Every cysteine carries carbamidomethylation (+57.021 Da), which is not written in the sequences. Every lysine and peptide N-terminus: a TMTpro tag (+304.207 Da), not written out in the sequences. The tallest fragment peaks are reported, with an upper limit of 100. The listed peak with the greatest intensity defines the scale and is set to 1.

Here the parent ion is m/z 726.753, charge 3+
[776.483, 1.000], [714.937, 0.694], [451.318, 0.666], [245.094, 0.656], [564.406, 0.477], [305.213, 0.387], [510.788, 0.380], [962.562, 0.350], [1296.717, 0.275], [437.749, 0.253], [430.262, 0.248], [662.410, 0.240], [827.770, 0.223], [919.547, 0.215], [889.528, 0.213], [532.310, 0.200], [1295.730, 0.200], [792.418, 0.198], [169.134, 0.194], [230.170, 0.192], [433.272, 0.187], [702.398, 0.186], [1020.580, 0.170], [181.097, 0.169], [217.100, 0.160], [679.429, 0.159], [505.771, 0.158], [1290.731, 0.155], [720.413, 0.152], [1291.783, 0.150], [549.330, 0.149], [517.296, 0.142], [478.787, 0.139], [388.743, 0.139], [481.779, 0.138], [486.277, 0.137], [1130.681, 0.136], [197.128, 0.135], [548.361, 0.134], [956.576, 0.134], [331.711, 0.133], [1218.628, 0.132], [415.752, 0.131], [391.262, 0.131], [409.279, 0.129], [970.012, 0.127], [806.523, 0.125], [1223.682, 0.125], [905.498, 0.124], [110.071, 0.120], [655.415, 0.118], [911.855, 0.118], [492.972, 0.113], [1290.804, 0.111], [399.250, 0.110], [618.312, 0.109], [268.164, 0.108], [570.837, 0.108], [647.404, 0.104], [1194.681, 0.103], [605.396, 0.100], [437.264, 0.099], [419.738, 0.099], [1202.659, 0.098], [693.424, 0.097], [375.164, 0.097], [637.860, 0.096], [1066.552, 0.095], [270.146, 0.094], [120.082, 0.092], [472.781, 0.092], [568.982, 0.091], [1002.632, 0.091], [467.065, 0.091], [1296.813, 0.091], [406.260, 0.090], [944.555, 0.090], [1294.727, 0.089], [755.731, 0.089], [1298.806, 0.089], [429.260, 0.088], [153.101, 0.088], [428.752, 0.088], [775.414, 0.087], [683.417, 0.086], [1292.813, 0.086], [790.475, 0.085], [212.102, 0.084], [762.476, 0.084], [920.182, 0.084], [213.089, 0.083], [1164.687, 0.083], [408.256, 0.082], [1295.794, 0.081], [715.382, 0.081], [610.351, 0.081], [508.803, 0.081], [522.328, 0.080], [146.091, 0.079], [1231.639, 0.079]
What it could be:
1. SR[Deamidated]LQTAPVPM[Oxidation]PDLK, 80%
2. SR[Deamidated]LQTAPVP[Oxidation]MPDLK, 10%
Organism: Homo sapiens
Neutral mass: 2177.237 Da
Peak annotations under the best match: 268.164 = internal APV; 270.146 = internal TAP; 305.213 = tag ion; 331.711 = b(3)^2; 388.743 = y(4)^2; 437.264 = b(5)-H2O^2; 437.749 = b(5)-NH3^2; 451.318 = y(1); 472.781 = b(6)-H2O^2; 478.787 = y(6)-CH4SO^2; 481.779 = b(6)^2; 510.788 = y(6)^2; 532.310 = b(2)-NH3; 549.330 = b(2); 564.406 = y(2); 570.837 = b(8)-H2O^2; 662.410 = b(3); 679.429 = y(3); 762.476 = a(4); 776.483 = y(4); 790.475 = b(4); 905.498 = y(5)-H2O; 944.555 = b(6)-H2O; 956.576 = y(6)-CH4SO; 962.562 = b(6); 1020.580 = y(6)

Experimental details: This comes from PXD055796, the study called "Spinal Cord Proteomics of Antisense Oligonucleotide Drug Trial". Sample species: Homo sapiens. Sample details: run type: fraction series; material: spinal cord tissue; extract: high-pH reversed-phase peptide fraction; fraction: 06. The peptides result from digestion with trypsin. Instrument: Orbitrap Astral, HCD.